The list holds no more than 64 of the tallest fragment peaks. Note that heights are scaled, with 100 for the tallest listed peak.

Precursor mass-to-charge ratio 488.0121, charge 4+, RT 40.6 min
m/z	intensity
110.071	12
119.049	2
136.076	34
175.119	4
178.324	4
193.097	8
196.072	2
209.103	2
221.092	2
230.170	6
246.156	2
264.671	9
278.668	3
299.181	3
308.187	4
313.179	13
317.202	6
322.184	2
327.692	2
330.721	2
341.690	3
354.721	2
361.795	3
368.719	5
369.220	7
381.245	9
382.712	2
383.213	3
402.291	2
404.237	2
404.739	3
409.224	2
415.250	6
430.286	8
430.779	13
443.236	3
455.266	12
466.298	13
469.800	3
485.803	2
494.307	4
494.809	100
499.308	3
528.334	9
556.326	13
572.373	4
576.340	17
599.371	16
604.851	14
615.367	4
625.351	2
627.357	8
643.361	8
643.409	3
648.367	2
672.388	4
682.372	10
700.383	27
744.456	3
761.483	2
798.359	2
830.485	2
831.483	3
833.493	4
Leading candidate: (tmt)-SLS(ph)GSGYGAVTAGK(tmt)R - almost certain
Modifications: a TMT 6/10/11-plex tag on the N-terminus, phosphorylation on S3 and a TMT 6/10/11-plex tag on K14; Theoretical neutral mass: 1948.0185 Da; Precursor mass error: +0.4 ppm; Matched intensity: 63%; Stretches of unproven order: S3-G4, A12-K14
Ions assigned: y1 +R 175.12; y4^2 +AGK(tmt) 330.72; y5 +T 761.48; y5^2 381.25; y6^2 +V 430.78; y7^2 +A 466.30; y8^2 +G 494.81; y9^2 +Y 576.34; y10^2 +G 604.85; y11^2 +S 648.37; b1 +(tmt)-S 317.20; b2 +L 430.29; b6 798.36; y3-NH3 572.37; y4-NH3 643.41; y5-NH3 744.46; y8-H2O^2 485.80; b3-H3PO4 499.31; b4-H3PO4 556.33; b5-H3PO4 643.36; b6-H3PO4 700.38; a2 402.29; int. GY-CO 193.10; int. GY 221.09; immonium Y 136.08; cleaved tag 230.17

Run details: Organism(s): Mus musculus. Conditions of this sample: strain: C57BL/6J; material: quadriceps muscle; extract: TiO2 phosphopeptide enrichment (acetyl-lysine flow-through); sex: male; mixed groups: young, aged, aged + Corylin, pooled reference. Digestion enzyme: trypsin. Mass spectrometer: Orbitrap Fusion Lumos.